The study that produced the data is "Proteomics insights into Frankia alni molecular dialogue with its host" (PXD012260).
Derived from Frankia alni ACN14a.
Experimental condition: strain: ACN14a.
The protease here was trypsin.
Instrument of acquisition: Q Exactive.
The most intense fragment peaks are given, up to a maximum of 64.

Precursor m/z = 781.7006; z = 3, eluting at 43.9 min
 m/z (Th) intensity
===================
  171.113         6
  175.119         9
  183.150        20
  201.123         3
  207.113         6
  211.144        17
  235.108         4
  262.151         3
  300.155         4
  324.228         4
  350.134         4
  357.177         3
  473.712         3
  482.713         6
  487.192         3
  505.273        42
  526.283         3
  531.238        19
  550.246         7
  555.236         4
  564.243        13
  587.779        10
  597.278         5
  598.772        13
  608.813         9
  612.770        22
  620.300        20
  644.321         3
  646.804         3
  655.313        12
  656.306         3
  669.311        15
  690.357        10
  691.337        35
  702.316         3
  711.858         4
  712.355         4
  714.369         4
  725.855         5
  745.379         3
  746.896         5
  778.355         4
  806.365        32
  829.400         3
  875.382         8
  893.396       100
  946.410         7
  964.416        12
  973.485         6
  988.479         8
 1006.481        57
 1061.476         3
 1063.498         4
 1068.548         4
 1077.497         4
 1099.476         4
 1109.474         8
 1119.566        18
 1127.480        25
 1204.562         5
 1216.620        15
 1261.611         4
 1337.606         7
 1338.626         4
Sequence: FSDKHSFDYPLLSDADGSVSR
Confidence: 0.99
Competing matches: none found
Elemental formula: C103H151N27O36; Precursor error: -0.7 ppm; Intensity explained: 77%; From protein: thioredoxin-dependent peroxiredoxin (bcp, Q0RHE5); Species: Frankia alni; Measured neutral mass: 2342.080 Da
What each peak is:
175.119,y1
262.151,y2
505.273,y5
620.300,y6
691.337,y7
806.365,y8
893.396,y9
1006.481,y10
1119.566,y11
1216.620,y12
608.813,y12^2
235.108,b2
350.134,b3
702.316,b6
964.416,b8
482.713,b8^2
1127.480,b9
564.243,b9^2
612.770,b10^2
1337.606,b11
669.311,b11^2
725.855,b12^2
875.382,y9-H2O
988.479,y10-H2O
597.278,b5-H2O
946.410,b8-H2O
1109.474,b9-H2O
555.236,b9-H2O^2
207.113,a2
183.150,internal PL-CO
201.123,internal LS
211.144,internal PL
324.228,internal PLL
487.192,internal HSFD